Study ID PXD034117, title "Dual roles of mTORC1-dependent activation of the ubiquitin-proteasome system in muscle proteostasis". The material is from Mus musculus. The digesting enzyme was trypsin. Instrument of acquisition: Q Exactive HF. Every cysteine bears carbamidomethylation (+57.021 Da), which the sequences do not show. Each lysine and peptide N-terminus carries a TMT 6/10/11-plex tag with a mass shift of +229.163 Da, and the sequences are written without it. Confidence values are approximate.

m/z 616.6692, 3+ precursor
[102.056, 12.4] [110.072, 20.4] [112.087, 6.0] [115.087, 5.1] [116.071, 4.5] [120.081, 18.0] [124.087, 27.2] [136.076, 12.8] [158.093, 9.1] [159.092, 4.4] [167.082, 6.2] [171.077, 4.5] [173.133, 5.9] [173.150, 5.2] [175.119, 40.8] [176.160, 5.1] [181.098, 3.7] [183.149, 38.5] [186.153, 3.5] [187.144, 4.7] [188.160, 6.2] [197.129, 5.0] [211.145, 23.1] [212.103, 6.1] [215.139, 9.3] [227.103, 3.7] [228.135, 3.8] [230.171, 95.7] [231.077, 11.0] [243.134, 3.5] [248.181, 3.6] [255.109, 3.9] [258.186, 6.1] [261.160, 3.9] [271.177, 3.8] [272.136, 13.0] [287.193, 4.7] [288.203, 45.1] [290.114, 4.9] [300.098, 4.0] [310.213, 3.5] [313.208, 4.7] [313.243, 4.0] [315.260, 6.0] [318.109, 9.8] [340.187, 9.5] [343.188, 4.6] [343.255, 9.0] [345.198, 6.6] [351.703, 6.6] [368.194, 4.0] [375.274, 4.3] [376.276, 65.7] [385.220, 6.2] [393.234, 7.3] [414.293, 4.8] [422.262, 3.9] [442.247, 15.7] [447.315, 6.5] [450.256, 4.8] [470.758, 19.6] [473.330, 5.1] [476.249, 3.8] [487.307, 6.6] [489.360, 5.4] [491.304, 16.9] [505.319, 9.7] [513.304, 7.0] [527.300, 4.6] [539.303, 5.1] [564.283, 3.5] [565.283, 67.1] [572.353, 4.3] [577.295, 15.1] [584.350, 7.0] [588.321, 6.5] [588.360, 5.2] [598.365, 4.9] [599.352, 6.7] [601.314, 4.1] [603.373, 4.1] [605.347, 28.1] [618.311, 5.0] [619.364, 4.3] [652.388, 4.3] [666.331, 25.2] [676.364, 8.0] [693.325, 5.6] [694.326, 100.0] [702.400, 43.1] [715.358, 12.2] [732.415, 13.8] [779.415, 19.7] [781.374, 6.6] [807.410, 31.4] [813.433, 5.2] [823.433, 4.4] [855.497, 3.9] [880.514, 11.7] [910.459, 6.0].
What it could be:
  GYDEIPLEPNDK 99%
Modifications: only the fixed ones
Chemical formula: C77[13C]8H132N16[15N]2O27
Calculated mass: 1846.9718 Da
Precursor error: +7.5 ppm
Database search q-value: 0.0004
Organism: Mus musculus
Observed mass: 1846.986 Da
Annotation: 102.056 immonium E; 136.076 immonium Y; 230.171 whole tag; 287.193 b1; 340.187 internal EIP; 343.188 y4-NH3²⁺; 351.703 y4²⁺; 376.276 y1; 422.262 a2; 450.256 b2; 491.304 y2; 565.283 b3; 588.321 y3-NH3; 605.347 y3; 666.331 a4; 694.326 b4; 702.400 y4; 779.415 a5; 807.410 b5; 813.433 y5-H2O